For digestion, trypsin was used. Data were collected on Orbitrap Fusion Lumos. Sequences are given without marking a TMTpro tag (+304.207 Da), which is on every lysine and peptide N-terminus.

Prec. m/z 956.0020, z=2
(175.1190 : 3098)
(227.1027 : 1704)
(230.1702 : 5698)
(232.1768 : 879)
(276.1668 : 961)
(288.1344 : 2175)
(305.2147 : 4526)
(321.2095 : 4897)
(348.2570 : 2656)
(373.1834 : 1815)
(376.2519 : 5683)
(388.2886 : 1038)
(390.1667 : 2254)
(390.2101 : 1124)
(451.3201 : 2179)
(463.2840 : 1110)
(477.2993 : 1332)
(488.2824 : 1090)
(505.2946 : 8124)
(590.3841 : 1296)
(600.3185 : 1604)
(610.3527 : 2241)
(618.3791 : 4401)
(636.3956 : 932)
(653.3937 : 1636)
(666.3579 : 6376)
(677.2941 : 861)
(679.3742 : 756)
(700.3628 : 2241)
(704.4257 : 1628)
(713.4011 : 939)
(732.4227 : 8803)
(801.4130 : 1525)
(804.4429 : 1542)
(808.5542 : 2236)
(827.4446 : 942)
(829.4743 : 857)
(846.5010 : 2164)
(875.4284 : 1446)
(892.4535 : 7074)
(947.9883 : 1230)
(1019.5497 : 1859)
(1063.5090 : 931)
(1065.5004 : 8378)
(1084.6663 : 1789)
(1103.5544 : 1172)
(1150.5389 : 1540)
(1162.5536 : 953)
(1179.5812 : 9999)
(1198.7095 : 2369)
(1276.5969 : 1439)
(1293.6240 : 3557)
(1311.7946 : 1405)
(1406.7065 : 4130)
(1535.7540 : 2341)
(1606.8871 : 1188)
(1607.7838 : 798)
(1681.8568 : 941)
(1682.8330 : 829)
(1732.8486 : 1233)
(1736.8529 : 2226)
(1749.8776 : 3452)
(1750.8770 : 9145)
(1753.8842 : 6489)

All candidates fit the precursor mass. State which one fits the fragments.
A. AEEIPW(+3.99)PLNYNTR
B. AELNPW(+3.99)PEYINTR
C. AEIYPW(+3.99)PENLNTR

Best fit: B

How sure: very likely
Annotated peaks: y1 at 175.1190 | internal PE at 227.1027 | y2 at 276.1668 | internal PW(+3.99) at 288.1344 | tag ion at 305.2147 | a1 at 348.2570 | y3-NH3 at 373.1834 | b1 at 376.2519 | internal PEY at 390.1667 | y3 at 390.2101 | a2 at 477.2993 | b2 at 505.2946 | a3 at 590.3841 | b3 at 618.3791 | y5 at 666.3579 | internal PW(+3.99)PEY at 677.2941 | a4 at 704.4257 | b4 at 732.4227 | b5 at 829.4743 | y7-NH3 at 875.4284 | y7 at 892.4535 | b6 at 1019.5497 | y8-NH3 at 1065.5004 | y9-NH3 at 1162.5536 | y9 at 1179.5812 | y10-NH3 at 1276.5969 | y10 at 1293.6240 | y11 at 1406.7065 | y12 at 1535.7540